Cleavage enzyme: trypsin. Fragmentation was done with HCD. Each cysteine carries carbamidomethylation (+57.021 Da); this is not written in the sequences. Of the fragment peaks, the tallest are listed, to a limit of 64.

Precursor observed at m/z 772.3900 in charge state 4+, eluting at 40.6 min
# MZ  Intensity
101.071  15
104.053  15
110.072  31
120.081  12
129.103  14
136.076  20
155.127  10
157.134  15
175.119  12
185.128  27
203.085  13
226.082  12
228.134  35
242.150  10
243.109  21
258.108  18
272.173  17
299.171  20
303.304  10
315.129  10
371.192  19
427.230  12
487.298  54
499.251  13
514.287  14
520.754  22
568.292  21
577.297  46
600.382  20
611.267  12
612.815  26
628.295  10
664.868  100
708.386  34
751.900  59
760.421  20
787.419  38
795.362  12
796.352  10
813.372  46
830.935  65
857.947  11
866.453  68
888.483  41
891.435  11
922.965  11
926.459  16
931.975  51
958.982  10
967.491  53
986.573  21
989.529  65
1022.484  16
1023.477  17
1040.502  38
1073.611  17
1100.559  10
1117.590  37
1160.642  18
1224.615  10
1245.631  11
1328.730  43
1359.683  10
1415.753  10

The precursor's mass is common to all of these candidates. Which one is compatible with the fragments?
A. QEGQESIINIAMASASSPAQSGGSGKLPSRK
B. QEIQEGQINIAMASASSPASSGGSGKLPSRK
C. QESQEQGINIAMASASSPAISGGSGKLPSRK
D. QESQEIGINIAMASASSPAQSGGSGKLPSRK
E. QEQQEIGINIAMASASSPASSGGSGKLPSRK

Result: B, QEIQEGQINIAMASASSPASSGGSGKLPSRK.

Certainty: 0.90
Identified fragments: 101.071 (a(1)+) | 104.053 (M immonium) | 129.103 (y(1)-H2O+) | 157.134 (int IA-CO) | 185.128 (int IA) | 203.085 (int AM) | 228.134 (int IN) | 242.150 (int IQ) | 258.108 (b(2)+) | 299.171 (int GQI) | 315.129 (int QEG) | 371.192 (b(3)+) | 487.298 (y(4)+) | 499.251 (b(4)+) | 600.382 (y(5)+) | 611.267 (b(5)-NH3+) | 628.295 (b(5)+) | 664.868 (y(14)++) | 708.386 (y(15)++) | 751.900 (y(16)++) | 787.419 (y(17)++) | 795.362 (b(7)-H2O+) | 796.352 (b(7)-NH3+) | 813.372 (b(7)+) | 830.935 (y(18)++) | 857.947 (y(19)-NH3++) | 866.453 (y(19)++) | 922.965 (y(20)-H2O++) | 926.459 (b(8)+) | 931.975 (y(20)++) | 958.982 (y(21)-NH3++) | 967.491 (y(21)++) | 986.573 (y(10)+) | 1022.484 (b(9)-H2O+) | 1023.477 (b(9)-NH3+) | 1040.502 (b(9)+) | 1073.611 (y(11)+) | 1160.642 (y(12)+) | 1224.615 (b(11)+) | 1328.730 (y(14)+) | 1415.753 (y(15)+)